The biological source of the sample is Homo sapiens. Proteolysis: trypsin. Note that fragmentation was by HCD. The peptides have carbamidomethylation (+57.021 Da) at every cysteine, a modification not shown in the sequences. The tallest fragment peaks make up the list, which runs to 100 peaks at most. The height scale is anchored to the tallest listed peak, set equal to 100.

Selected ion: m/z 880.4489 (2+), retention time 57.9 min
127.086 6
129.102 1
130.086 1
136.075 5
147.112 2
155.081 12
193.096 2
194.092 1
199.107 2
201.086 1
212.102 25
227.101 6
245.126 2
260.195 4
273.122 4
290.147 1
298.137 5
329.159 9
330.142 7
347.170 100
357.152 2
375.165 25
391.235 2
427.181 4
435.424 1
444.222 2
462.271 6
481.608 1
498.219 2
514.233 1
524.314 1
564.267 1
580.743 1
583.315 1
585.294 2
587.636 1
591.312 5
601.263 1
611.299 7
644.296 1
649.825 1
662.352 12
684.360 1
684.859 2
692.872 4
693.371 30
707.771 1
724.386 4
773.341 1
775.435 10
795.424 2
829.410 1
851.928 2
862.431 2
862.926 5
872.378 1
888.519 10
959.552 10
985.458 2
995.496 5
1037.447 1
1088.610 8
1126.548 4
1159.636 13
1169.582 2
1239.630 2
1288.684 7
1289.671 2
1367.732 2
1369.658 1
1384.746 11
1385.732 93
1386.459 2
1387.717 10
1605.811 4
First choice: GPGYPQ(+0.98)AEALLAEAMLK, 99%
Monoisotopic mass: 1758.8862 Da
Mass error: -1.7 ppm
Share of listed intensity explained: 81%
Bonds covered: 16 of 16
Taxon: Homo sapiens
Order not fixed by the main ion series: none
Peak identities: {"127.086": "a2", "129.102": "y1-H2O", "130.086": "y1-NH3", "136.075": "imm. Y", "147.112": "y1", "155.081": "b2", "194.092": "b3-H2O", "199.107": "internal-PQ(+0.98)-CO", "201.086": "internal-Q(+0.98)A", "212.102": "b3", "227.101": "internal-PQ(+0.98)", "260.195": "y2", "298.137": "internal-PQ(+0.98)A", "347.170": "a4", "357.152": "b4-H2O", "375.165": "b4", "391.235": "y3", "427.181": "internal-PQ(+0.98)AE", "462.271": "y4", "498.219": "internal-PQ(+0.98)AEA", "591.312": "y5", "601.263": "b6", "611.299": "internal-PQ(+0.98)AEAL", "662.352": "y6", "684.360": "y13-H2O^2+", "684.859": "y13-NH3^2+", "693.371": "y13^2+", "775.435": "y7", "851.928": "y16^2+", "872.378": "b9", "888.519": "y8", "959.552": "y9", "985.458": "b10", "1088.610": "y10", "1159.636": "y11", "1169.582": "b12", "1288.684": "y12", "1367.732": "y13-H2O", "1369.658": "b14", "1385.732": "y13", "1605.811": "y15"}